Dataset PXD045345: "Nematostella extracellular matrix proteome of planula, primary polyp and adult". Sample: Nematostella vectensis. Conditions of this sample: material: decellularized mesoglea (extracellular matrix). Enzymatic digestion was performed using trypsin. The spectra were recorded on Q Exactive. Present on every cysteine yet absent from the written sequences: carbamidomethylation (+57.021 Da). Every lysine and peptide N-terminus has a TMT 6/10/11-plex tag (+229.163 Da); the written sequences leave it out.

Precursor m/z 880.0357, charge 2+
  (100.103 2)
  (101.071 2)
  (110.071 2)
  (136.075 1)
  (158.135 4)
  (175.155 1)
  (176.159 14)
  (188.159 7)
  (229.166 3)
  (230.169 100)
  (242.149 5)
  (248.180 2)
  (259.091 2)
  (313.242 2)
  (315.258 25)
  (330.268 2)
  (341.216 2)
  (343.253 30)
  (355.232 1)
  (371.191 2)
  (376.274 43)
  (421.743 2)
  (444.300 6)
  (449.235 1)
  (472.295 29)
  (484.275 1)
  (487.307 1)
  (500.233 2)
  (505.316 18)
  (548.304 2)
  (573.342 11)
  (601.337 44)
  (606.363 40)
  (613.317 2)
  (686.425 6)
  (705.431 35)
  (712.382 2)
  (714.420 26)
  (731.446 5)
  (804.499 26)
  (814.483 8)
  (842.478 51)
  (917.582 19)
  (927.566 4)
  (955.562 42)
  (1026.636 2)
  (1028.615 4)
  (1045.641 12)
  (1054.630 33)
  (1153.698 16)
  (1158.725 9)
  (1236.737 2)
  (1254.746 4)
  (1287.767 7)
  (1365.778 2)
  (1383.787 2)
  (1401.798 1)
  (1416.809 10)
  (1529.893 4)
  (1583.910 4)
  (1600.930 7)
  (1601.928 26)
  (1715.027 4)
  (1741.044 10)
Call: IEELQLVVTEK, probability 0.99
Modified residues: only the fixed ones | Calculated mass: 1758.0544 Da | Mass error: +1.4 ppm | Bonds covered: 10 of 10 | Source protein: 26S proteasome regulatory subunit 8 (NEMVEDRAFT_v1g196829, A7RGH4) | Protein positions: 20-30 | Protein's organism: Nematostella vectensis | Observed mass: 1758.057 Da | Residues whose order the peaks leave open: none
Labelled peaks:
| m/z | ion |
|---|---|
| 101.07 | immonium Q |
| 230.17 | cleaved tag |
| 242.15 | internal LQ |
| 259.09 | internal EE |
| 315.26 | a1 |
| 341.22 | internal QLV |
| 343.25 | b1 |
| 355.23 | internal LQL |
| 371.19 | internal ELQ |
| 376.27 | y1 |
| 444.30 | a2 |
| 472.30 | b2 |
| 484.28 | internal ELQL |
| 487.31 | y2-H2O |
| 500.23 | internal EELQ |
| 505.32 | y2 |
| 573.34 | a3 |
| 601.34 | b3 |
| 606.36 | y3 |
| 686.43 | a4 |
| 705.43 | y4 |
| 714.42 | b4 |
| 804.50 | y5 |
| 814.48 | a5 |
| 842.48 | b5 |
| 917.58 | y6 |
| 927.57 | a6 |
| 955.56 | b6 |
| 1026.64 | a7 |
| 1028.62 | y7-NH3 |
| 1045.64 | y7 |
| 1054.63 | b7 |
| 1153.70 | b8 |
| 1158.73 | y8 |
| 1236.74 | b9-H2O |
| 1254.75 | b9 |
| 1287.77 | y9 |
| 1365.78 | b10-H2O |
| 1383.79 | b10 |
| 1416.81 | y10 |